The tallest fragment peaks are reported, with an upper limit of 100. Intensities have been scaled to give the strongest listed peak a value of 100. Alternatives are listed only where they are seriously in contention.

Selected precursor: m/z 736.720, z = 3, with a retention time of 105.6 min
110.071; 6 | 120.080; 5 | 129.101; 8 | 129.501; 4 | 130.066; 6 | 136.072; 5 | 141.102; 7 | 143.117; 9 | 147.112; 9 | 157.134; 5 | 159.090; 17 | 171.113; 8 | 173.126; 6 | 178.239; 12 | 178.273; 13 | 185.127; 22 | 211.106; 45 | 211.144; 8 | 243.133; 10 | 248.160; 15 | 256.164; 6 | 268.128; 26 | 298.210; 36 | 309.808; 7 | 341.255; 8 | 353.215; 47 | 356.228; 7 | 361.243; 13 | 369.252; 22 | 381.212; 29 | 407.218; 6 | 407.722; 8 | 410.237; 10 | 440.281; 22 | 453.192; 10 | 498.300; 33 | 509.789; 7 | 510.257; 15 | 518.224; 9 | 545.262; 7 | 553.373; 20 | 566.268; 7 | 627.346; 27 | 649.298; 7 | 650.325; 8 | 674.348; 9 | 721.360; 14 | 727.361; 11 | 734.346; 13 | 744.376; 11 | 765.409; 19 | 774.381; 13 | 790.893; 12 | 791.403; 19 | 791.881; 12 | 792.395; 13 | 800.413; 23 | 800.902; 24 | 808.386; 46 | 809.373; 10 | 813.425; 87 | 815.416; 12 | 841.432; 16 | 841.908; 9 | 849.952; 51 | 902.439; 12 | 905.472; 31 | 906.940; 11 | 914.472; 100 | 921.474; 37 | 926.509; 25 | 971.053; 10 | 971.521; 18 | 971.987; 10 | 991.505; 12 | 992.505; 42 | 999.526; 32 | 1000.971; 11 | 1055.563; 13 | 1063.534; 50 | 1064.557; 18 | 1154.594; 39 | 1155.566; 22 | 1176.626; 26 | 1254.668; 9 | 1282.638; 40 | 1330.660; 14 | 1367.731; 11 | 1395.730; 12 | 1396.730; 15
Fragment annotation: 147.112 (y1+), 248.160 (y2+), 361.243 (y3+), 498.300 (y4+), 627.346 (y5+), 813.425 (y6+), 407.218 (y6++), 926.509 (y7+), 800.413 (y12++), 849.952 (y13++), 914.472 (y14++), 999.526 (y16++), 211.106 (b2+), 268.128 (b3+), 381.212 (b4+), 510.257 (b5+), 1154.594 (b10+), 1282.638 (b11+), 1395.730 (b12+), 791.403 (b13++), 129.101 (y1-H2O+), 841.432 (y13-NH3++), 905.472 (y14-H2O++), 971.987 (b16-H2O++), 1367.731 (a12+), 143.117 (int GI-CO), 171.113 (int GI), 243.133 (int IE), 518.224 (int PYEQ), 566.268 (int IWEH), 110.071 (immonium H), 159.090 (immonium W), 1396.730 (b12+ isotope)
Plausible peptides:
1. IN[Ammonia-loss]GIEVRPYEQIWEHLTK 0.75
2. something unlisted 0.25

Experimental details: Sample details: organism: Saccharomyces cerevisiae. The protein sample was treated with trypsin for digestion. Precursor fragmentation: HCD.